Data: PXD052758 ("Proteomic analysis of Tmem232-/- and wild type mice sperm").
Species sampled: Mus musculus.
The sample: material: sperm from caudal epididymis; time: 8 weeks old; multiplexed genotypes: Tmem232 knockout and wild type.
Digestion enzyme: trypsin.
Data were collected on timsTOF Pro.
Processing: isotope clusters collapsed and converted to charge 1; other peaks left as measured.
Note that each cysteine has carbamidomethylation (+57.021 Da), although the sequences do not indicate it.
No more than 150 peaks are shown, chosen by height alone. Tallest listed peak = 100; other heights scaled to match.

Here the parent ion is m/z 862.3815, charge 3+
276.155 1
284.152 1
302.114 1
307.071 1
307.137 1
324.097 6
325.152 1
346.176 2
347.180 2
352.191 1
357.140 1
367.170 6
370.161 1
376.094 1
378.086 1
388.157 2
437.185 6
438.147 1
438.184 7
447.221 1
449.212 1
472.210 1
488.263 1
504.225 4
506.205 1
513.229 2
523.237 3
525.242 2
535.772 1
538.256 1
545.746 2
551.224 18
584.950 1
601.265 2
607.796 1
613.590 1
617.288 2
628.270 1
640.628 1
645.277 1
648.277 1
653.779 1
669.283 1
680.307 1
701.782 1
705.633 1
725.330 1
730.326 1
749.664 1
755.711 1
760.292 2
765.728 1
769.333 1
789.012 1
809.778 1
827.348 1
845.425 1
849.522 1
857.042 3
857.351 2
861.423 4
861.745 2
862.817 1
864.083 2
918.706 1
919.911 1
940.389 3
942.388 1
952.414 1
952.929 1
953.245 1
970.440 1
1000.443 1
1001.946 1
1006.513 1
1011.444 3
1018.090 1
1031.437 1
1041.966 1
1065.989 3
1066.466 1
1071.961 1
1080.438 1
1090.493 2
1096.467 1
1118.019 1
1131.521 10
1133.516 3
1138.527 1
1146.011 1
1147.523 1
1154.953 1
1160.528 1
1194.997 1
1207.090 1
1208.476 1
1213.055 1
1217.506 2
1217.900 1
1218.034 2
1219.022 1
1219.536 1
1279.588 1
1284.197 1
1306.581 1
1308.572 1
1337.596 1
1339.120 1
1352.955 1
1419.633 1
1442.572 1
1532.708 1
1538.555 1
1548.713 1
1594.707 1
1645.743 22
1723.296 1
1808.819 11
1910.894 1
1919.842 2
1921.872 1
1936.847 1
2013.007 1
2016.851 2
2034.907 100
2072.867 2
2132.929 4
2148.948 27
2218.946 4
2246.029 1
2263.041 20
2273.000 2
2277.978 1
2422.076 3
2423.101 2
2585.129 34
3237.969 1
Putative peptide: YCLNPEYPELSEPTHNHHPHN
Match probability: 0.90
Modifications: only the fixed ones | Elemental formula: C113H157N33O36S | Calculated monoisotopic mass: 2584.1190 Da | Matched intensity: 67% | Bonds covered: 13 of 20 | Protein match: Calponin-1 (Cnn1, Q08091) | Position in protein: 272-292 | Protein's organism: Mus musculus | Cleavage: one end was not made by the enzyme | Stretches of unproven order: S11-E12, P13-H17, P19-N21
Assignments:
b(2)	324.097
y(3)	367.170
b(3)	437.185
y(7)-NH3^2+	438.184
y(4)	504.225
y(9)^2+	545.746
b(4)	551.224
y(10)-H2O^2+	601.265
y(11)-NH3^2+	645.277
b(5)	648.277
y(11)^2+	653.779
b(6)-NH3	760.292
b(7)	940.389
y(18)-H2O^2+	1065.989
y(18)-NH3^2+	1066.466
y(9)	1090.493
y(19)^2+	1131.521
b(20)-H2O^2+	1218.034
b(10)	1279.588
y(11)	1306.581
y(12)	1419.633
y(13)	1548.713
y(14)	1645.743
y(15)	1808.819
y(16)-H2O	1919.842
y(17)-H2O	2016.851
y(17)	2034.907
y(18)	2148.948
b(18)	2218.946
y(20)	2422.076
parent	2585.129